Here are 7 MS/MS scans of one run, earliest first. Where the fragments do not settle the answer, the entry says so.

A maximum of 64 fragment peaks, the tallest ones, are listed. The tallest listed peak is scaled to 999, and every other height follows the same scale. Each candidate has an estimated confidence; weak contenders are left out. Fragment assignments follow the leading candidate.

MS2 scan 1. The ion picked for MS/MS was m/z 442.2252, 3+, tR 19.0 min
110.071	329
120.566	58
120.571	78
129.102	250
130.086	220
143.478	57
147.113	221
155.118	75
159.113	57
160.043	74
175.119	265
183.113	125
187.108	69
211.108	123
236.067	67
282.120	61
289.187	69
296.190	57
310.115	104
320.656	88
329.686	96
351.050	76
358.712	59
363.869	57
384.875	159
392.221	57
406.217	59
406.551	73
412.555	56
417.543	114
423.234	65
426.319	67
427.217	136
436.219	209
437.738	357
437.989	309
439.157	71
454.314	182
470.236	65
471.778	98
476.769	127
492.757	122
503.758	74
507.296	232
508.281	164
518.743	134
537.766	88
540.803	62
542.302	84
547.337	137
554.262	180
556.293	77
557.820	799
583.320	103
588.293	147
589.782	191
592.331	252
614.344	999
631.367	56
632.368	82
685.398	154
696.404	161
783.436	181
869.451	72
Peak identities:
- y1+ +K, 147.113
- y3+ +AA, 289.187
- y9++, 508.281
- y10+++ +H, 384.875
- b2+ +[Carbamidomethyl]-DH, 310.115
- b3+ +E, 439.157
- b8++, 518.743
- b9++ +A, 554.262
- b10++ +A, 589.782
- y1-H2O+, 129.102
- y1-NH3+, 130.086
- y5-H2O+, 542.302
- a2+, 282.120
- prec-H2O+++, 436.219
- immonium H, 110.071
What it could be:
  [Carbamidomethyl]-DHEVNIRDAAK (prob. 30%)
  DH[Carbamidomethyl]EVNIRDAAK (prob. 25%)
  D[Carbamidomethyl]HEVNIRDAAK (prob. 10%)

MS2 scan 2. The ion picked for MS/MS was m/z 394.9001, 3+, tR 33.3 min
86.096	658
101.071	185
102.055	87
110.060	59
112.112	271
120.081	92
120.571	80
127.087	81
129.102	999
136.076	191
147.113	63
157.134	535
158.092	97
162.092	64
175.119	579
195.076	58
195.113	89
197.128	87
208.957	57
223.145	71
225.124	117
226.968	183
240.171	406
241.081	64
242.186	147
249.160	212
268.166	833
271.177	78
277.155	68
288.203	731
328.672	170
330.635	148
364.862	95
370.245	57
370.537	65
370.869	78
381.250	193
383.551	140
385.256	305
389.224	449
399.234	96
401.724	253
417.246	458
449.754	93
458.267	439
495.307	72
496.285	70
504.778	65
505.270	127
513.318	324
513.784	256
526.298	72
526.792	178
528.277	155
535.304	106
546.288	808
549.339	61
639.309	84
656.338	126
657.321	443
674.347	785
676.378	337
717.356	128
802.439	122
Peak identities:
- y1+ +R, 175.119
- y2+ +I, 288.203
- y3+ +E, 417.246
- y4+ +E, 546.288
- y5+ +Q, 674.347
- y6+ +K, 802.439
- y6++, 401.724
- y7++ +L, 458.267
- b2+ +[Delta:H(2)C(2)]-LQ, 268.166
- b3+ +L, 381.250
- y1-NH3+, 158.092
- y2-NH3+, 271.177
- y3-H2O+, 399.234
- y4-H2O+, 528.277
- y5-H2O+, 656.338
- y5-NH3+, 657.321
- y5-H2O++, 328.672
- y7-NH3++, 449.754
- y8-NH3++, 513.784
- a1+, 112.112
- a2+, 240.171
- prec-NH3+++, 389.224
- LK internal, 242.186
- QLK internal, 370.245
- immonium L/I, 86.096
- immonium Q, 101.071
- immonium E, 102.055
What it could be:
  [Delta:H(2)C(2)]-LQLKQEEIR (prob. 90%)

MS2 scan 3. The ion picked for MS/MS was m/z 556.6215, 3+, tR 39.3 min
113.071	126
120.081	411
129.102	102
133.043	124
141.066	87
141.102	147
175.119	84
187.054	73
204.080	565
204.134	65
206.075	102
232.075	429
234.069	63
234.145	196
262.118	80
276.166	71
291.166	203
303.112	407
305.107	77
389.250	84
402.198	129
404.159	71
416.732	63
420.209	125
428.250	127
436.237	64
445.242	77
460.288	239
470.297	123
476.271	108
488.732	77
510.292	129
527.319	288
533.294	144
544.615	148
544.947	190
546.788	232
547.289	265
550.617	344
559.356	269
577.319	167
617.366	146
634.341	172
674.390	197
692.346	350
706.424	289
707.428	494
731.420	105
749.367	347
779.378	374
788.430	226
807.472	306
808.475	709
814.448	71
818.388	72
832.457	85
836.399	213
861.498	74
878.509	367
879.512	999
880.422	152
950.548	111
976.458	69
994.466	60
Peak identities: nothing assigned
What it could be: unknown

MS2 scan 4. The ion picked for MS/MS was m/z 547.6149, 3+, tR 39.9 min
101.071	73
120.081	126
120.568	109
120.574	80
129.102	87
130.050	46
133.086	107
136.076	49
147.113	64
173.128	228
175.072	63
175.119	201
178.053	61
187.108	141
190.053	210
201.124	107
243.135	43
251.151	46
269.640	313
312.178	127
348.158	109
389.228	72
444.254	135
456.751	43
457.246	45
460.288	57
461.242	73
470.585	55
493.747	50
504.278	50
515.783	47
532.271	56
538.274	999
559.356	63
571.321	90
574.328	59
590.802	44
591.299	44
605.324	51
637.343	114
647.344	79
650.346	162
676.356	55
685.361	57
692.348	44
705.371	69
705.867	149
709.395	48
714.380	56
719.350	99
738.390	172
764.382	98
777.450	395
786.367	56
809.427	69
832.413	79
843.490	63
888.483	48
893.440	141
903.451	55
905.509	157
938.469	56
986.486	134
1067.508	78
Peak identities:
- y1+ +R, 175.119
- y2+ +H, 312.178
- y4+ +PE, 538.274
- y4++, 269.640
- y5+ +V, 637.343
- y6+ +T, 738.390
- y7+ +A, 809.427
- y8+ +E, 938.469
- y9+ +E, 1067.508
- y10++ +I, 590.802
- y11++ +I, 647.344
- y13++ +SM[Oxidation], 764.382
- b2+ +LS, 201.124
- b3+ +M[Oxidation], 348.158
- b4+ +I, 461.242
- b5+ +I, 574.328
- b7+ +EE, 832.413
- b8+ +A, 903.451
- b6-H2O+, 685.361
- b9-H2O+, 986.486
- a2+, 173.128
- IE internal, 243.135
- y10++ isotope, 591.299
What it could be:
  LSM[Oxidation]IIEEATVPEHR (prob. 75%)

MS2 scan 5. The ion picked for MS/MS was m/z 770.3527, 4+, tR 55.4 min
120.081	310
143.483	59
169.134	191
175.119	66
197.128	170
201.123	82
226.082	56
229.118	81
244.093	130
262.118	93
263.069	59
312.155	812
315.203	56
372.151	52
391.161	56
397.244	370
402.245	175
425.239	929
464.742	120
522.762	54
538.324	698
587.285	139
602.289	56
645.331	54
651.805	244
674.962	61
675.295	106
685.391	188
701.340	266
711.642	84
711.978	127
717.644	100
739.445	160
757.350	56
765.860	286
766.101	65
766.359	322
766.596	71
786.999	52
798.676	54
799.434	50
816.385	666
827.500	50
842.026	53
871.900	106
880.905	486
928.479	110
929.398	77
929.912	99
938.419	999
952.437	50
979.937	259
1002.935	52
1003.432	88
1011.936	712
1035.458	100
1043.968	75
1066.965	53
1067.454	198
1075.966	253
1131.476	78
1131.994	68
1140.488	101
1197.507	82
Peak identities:
- y1+ +R, 175.119
- y3+ +VQ, 402.245
- y5+ +QD, 645.331
- y8++ +RNE, 522.762
- y9++ +E, 587.285
- y10++ +E, 651.805
- y11++ +V, 701.340
- y12++ +E, 765.860
- y13++ +T, 816.385
- y14++ +E, 880.905
- y15++ +D, 938.419
- y16++ +M[Oxidation], 1011.936
- y16+++, 674.962
- y17++ +Q, 1075.966
- y17+++, 717.644
- y18++ +E, 1140.488
- y19++ +N, 1197.507
- y19+++, 798.676
- b2+ +[Delta:H(2)C(2)]-VA, 197.128
- b3+ +D, 312.155
- b4+ +I, 425.239
- b5+ +L, 538.324
- b6+ +F, 685.391
- b7+ +N, 799.434
- b8+ +E, 928.479
- y6-NH3+, 757.350
- y14-H2O++, 871.900
- y15-NH3++, 929.912
- y16-CH4SO++, 979.937
- y16-H2O++, 1002.935
- y16-NH3++, 1003.432
- y17-CH4SO++, 1043.968
- y17-H2O++, 1066.965
- y17-NH3++, 1067.454
- y18-H2O++, 1131.476
- a2+, 169.134
- a4+, 397.244
- prec-NH3++++, 766.101
- DI-CO internal, 201.123
- NE-H2O internal, 226.082
- DI internal, 229.118
- NE internal, 244.093
- FN internal, 262.118
- M[Oxidation]D internal, 263.069
- NEQ internal, 372.151
- FNE internal, 391.161
- immonium F, 120.081
- y16+++ isotope, 675.295
- y12++ isotope, 766.359
What it could be:
  [Delta:H(2)C(2)]-VADILFNEQM[Oxidation]DETEVEERNEQDVQR (prob. 90%)

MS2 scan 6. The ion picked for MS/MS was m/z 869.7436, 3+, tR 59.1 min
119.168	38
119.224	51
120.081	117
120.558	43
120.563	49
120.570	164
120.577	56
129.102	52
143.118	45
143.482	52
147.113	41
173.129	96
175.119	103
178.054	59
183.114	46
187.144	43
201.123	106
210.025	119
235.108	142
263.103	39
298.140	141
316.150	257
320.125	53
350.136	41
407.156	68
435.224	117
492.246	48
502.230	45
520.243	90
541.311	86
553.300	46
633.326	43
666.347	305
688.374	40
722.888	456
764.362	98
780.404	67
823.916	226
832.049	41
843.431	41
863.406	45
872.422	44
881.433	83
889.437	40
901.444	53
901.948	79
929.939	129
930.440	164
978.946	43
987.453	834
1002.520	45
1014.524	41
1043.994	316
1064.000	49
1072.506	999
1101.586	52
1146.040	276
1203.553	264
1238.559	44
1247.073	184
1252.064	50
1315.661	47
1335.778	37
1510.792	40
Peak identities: nothing assigned
What it could be: no peptide assigned

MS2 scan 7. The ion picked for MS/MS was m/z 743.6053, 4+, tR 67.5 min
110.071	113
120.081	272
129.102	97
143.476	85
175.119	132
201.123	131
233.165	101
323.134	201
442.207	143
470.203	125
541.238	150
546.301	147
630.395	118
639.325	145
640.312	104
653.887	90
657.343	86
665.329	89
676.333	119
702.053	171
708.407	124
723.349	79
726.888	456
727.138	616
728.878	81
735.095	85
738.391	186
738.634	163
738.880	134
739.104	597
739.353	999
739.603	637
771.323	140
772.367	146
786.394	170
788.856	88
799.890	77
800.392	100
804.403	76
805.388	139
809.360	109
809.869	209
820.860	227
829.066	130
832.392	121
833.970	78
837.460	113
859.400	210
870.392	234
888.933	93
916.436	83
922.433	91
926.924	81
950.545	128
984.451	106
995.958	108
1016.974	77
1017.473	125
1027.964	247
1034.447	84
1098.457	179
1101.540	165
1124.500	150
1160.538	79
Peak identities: nothing assigned
What it could be: no reliable match

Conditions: Sample species: Caenorhabditis elegans. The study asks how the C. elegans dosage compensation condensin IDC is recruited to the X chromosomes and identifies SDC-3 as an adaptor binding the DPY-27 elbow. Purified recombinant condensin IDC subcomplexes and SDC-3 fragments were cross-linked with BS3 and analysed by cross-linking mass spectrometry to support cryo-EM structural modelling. The proteins were cleaved with trypsin. Data were collected on Orbitrap Ascend.